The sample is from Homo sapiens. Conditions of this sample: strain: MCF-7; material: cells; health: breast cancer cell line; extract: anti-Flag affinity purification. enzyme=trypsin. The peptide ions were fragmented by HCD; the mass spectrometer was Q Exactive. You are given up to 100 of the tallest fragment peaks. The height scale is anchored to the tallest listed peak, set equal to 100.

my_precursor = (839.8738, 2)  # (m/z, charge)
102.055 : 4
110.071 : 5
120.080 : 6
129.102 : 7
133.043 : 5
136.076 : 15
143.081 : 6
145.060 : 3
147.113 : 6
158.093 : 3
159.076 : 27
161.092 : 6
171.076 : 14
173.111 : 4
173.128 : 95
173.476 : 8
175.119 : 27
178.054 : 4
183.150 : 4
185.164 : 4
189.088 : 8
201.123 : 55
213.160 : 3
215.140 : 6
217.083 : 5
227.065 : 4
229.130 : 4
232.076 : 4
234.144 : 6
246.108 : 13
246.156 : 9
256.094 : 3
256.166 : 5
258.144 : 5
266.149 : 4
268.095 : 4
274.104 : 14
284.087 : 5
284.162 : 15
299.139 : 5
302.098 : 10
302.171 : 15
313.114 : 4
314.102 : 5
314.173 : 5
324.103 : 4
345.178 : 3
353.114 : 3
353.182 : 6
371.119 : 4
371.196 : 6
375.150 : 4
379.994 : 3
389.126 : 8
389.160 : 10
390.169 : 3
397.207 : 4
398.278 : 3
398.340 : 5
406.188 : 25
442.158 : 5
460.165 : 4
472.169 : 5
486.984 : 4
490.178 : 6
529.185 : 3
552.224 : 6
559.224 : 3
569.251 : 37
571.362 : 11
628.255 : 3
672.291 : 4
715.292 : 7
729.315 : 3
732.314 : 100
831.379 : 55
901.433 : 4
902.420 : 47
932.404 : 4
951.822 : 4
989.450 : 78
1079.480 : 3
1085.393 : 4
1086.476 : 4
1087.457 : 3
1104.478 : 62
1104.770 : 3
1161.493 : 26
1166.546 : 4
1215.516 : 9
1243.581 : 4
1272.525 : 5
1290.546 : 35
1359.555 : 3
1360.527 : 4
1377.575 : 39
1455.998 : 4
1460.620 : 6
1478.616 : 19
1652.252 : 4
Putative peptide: SLTSE[+57.0215]DSAVYYC[+57.0215]AR
Probability: 75%
Also possible: another sequence or form (confidence 25%)
Measured neutral mass: 1677.733 Da
Ion assignments: 175.119 [y1], 246.156 [y2], 406.188 [y3], 569.251 [y4], 732.314 [y5], 831.379 [y6], 902.420 [y7], 989.450 [y8], 1104.478 [y9], 1290.546 [y10], 1377.575 [y11], 1478.616 [y12], 201.123 [b2], 302.171 [b3], 158.093 [y1-NH3], 229.130 [y2-NH3], 389.160 [y3-NH3], 552.224 [y4-NH3], 715.292 [y5-NH3], 1086.476 [y9-H2O], 1087.457 [y9-NH3], 1272.525 [y10-H2O], 1359.555 [y11-H2O], 1460.620 [y12-H2O], 284.162 [b3-H2O], 371.196 [b4-H2O], 672.291 [b6-H2O], 173.128 [a2], 159.076 [int SA], 161.092 [int TS-CO], 171.076 [int TS-H2O], 189.088 [int TS], 215.140 [int LT], 232.076 [int C[+57.0215]A], 246.108 [int SE[+57.0215]-CO], 256.094 [int SE[+57.0215]-H2O], 258.144 [int SAV], 274.104 [int SE[+57.0215]], 284.087 [int E[+57.0215]D-H2O], 302.098 [int E[+57.0215]D], 324.103 [int YC[+57.0215]], 375.150 [int TSE[+57.0215]], 460.165 [int E[+57.0215]DSA], 490.178 [int TSE[+57.0215]D], 133.043 [imm C(cam)], 136.076 [imm Y]